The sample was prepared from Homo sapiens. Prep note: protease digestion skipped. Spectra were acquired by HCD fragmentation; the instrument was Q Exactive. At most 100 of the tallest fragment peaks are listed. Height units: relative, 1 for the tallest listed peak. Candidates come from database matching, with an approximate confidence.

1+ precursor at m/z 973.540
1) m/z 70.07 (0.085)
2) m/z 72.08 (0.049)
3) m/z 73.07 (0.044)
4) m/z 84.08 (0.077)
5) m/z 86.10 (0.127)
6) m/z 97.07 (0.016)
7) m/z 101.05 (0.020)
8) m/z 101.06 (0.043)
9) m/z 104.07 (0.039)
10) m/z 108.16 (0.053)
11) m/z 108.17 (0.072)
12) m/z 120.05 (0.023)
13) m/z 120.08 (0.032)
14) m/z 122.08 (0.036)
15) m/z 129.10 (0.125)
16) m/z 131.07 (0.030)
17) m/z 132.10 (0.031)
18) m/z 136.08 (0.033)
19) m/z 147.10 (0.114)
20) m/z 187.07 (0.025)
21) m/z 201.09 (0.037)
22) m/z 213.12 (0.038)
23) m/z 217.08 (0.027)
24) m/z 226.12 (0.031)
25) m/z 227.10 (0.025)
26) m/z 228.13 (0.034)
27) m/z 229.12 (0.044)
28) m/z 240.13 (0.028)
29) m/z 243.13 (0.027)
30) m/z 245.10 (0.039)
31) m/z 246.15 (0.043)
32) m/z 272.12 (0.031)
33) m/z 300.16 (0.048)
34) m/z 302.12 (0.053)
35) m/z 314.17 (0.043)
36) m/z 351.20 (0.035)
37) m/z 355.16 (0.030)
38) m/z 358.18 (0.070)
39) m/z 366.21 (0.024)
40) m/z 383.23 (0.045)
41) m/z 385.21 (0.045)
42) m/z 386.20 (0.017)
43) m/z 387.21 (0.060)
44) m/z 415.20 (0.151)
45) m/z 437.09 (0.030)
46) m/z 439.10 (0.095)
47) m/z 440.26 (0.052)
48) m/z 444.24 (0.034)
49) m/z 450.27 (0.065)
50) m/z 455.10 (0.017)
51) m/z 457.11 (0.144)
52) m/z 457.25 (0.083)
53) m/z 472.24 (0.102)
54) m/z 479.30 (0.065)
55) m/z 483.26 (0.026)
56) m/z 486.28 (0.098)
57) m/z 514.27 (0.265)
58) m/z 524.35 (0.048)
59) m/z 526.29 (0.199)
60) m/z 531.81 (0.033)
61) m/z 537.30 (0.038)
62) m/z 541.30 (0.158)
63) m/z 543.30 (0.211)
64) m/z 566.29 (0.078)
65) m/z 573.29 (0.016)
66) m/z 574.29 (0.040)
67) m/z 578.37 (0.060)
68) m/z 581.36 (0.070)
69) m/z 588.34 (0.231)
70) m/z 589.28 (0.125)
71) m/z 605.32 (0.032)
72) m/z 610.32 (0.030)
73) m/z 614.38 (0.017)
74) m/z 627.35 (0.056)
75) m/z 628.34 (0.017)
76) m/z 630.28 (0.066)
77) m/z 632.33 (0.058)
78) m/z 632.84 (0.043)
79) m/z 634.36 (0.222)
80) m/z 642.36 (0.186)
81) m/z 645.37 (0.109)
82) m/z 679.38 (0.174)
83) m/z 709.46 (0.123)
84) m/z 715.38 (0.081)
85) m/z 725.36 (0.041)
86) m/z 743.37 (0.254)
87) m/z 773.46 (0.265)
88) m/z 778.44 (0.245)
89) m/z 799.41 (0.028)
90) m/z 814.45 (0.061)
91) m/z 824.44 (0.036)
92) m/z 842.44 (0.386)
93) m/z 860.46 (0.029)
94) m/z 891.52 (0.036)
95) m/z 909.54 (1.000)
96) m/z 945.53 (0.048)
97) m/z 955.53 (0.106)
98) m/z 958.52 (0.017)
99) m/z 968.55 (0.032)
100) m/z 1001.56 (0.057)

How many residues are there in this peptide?
Number of residues: 9.

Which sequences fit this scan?
AEKGPM(ox)IVL - 99%

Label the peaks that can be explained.
70.07 (imm(P)), 72.08 (imm(V)), 84.08 (imm(K-NH3)), 86.10 (imm(L/I)), 132.10 (y1), 201.09 (b2), 302.12 (int. GPM(ox)), 358.18 (int. PM(ox)I), 386.20 (b4), 415.20 (int. GPM(ox)I), 457.25 (int. PM(ox)IV), 483.26 (b5), 524.35 (y5-CH4SO), 566.29 (b6-CH4SO), 581.36 (y6-CH4SO), 588.34 (y5), 645.37 (y6), 679.38 (b7-CH4SO), 709.46 (y7-CH4SO), 715.38 (a7), 725.36 (b7-H2O), 743.37 (b7), 773.46 (y7), 778.44 (b8-CH4SO), 814.45 (a8), 824.44 (b8-H2O), 842.44 (b8), 909.54 (p-CH4SO), 955.53 (p-H2O)

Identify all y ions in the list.
y1, y5, y6 and y7.

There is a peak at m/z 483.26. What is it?
The peak at m/z 483.26 is the ion b5, which here means the first 5 residues (AEKGP), charge 1+.

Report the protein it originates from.
Cell division control protein 6 homolog (CDC6, Q99741), residues 273 to 281.

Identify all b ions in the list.
b2, b4, b5, b7 and b8.